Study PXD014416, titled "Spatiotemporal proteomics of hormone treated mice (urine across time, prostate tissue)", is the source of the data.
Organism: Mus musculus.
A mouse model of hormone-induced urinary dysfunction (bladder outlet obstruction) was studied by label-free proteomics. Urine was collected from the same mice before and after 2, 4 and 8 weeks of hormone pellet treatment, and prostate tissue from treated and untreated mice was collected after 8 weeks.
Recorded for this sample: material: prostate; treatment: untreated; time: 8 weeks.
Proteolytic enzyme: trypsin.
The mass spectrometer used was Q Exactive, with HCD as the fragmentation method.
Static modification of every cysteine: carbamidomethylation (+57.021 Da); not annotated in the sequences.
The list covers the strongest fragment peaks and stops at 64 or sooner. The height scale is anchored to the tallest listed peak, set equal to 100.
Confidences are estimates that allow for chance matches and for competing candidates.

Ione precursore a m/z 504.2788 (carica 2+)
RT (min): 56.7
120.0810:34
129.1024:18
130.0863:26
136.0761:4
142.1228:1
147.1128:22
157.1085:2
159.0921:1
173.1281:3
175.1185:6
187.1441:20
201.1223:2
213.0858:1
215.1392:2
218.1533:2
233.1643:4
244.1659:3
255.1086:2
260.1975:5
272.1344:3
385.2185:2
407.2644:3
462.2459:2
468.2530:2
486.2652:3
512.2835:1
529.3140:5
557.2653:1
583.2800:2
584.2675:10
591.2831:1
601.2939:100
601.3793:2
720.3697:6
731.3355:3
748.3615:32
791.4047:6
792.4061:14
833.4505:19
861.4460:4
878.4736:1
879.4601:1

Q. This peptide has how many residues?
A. A total of 8 residues.

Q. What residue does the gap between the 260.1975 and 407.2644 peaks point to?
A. The spacing of 147.0669 matches phenylalanine (F), whose residue mass is 147.0684.

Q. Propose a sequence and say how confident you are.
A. RDLTDFLK
Conf.: 0.99

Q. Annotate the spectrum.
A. Imm-F 120.08, y1-H2O 129.10, y1-NH3 130.09, y1 147.11, internal-LT-CO 187.14, internal-LT 215.14, b2-NH3 255.11, y2 260.20, b2 272.13, b3 385.22, y3 407.26, b4-H2O 468.25, b4 486.27, b5-H2O 583.28, b5-NH3 584.27, b5 601.29, a6 720.37, b6-NH3 731.34, b6 748.36, a7 833.45, b7 861.45

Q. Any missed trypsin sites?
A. 1, on the C-terminal side of R1.